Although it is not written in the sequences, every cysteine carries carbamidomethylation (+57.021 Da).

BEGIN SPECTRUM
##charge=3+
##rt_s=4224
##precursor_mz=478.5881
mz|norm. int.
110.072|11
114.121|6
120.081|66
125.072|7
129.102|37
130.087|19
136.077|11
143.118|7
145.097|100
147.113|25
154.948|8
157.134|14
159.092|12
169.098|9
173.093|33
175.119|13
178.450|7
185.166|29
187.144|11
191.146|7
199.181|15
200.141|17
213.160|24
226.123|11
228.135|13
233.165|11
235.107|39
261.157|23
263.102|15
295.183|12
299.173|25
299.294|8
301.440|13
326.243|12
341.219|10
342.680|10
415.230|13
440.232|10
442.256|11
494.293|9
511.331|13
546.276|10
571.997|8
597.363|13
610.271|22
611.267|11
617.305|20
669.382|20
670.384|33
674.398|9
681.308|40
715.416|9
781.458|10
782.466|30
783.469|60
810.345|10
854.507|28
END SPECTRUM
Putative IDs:
1) VILANLEAMAM[Oxidation]NK [tentative, 55%]
2) VILANLEAM[Oxidation]AMNK [tentative, 40%]
Protein's organism: Danio rerio
Annotated peaks (first sequence): y(6) 681.308 | y(1)-H2O 129.102 | a(2) 185.166 | y(1) 147.113 | int(LAN) 299.173 | b(2) 213.160 | y(2) 261.157 | y(5) 610.271 | y(1)-NH3 130.087 | b(5) 511.331 | y(4)-CH4SO 415.230 | b(3) 326.243 | y(7) 810.345 | y(5)-CH4SO 546.276 | b(5)-NH3 494.293

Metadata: The biological source of the sample is Danio rerio. Conditions of this sample: material: gastrointestinal tract. Digestion: trypsin. The measurements used Q Exactive HF as the mass spectrometer and HCD for fragmentation.